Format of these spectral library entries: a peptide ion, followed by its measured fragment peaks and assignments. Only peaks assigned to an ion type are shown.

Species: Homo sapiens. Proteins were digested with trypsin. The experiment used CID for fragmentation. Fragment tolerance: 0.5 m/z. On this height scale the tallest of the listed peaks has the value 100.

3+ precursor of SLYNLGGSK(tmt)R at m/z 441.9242
(173.12 m/z, 20) = a2
(201.13 m/z, 12) = b2
(338.84 m/z, 2) = y4(2+)
(367.34 m/z, 12) = y5(2+)
(375.40 m/z, 8) = y8(3+)
(413.00 m/z, 2) = y9(3+)
(423.97 m/z, 6) = y6(2+)
(436.06 m/z, 5) = parent-H2O(3+)
(480.98 m/z, 17) = y7(2+)
(562.23 m/z, 100) = y8(2+)
Assignment confidence: near certain, 99%

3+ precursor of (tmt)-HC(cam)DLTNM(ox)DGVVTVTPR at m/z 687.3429
(272.07 m/z, 5) = y2
(367.33 m/z, 4) = b1
(373.23 m/z, 28) = y3
(374.21 m/z, 4) = y3 isotope
(472.17 m/z, 17) = y4
(485.75 m/z, 9) = b6(2+)
(545.72 m/z, 7) = y10(2+)
(559.28 m/z, 29) = b7(2+)
(573.24 m/z, 57) = y5
(574.31 m/z, 12) = y5 isotope
(602.79 m/z, 5) = y11(2+)
(616.93 m/z, 46) = b8(2+)
(642.26 m/z, 6) = b3
(645.41 m/z, 65) = b9(2+)
(672.25 m/z, 100) = y6
(673.34 m/z, 9) = y6 isotope
(694.98 m/z, 30) = b10(2+)
(735.37 m/z, 9) = b11-H2O(2+)
(744.51 m/z, 86) = b11(2+)
(771.42 m/z, 9) = y7
(785.82 m/z, 25) = b12-H2O(2+)
(794.83 m/z, 18) = b12(2+)
(828.53 m/z, 12) = y8
(829.33 m/z, 4) = y8 isotope
(835.33 m/z, 15) = b13-H2O(2+)
(844.42 m/z, 8) = b13(2+)
(856.63 m/z, 12) = b5
(943.49 m/z, 20) = y9 or b15(2+)
(970.33 m/z, 5) = b6
(1090.56 m/z, 5) = y10
Assignment confidence: near certain, 99%

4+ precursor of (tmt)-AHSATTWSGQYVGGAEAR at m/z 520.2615
(375.22 m/z, 6) = y3
(446.23 m/z, 4) = y4
(503.28 m/z, 24) = y5
(536.31 m/z, 8) = b8(2+)
(560.17 m/z, 100) = y6
(561.20 m/z, 26) = y6 isotope
(565.00 m/z, 4) = b9(2+)
(629.09 m/z, 45) = b10(2+)
(659.28 m/z, 14) = y7
(660.30 m/z, 4) = y7 isotope
(710.63 m/z, 95) = b11(2+)
(822.41 m/z, 5) = y8
(823.35 m/z, 2) = y8 isotope
Assignment confidence: near certain, 99%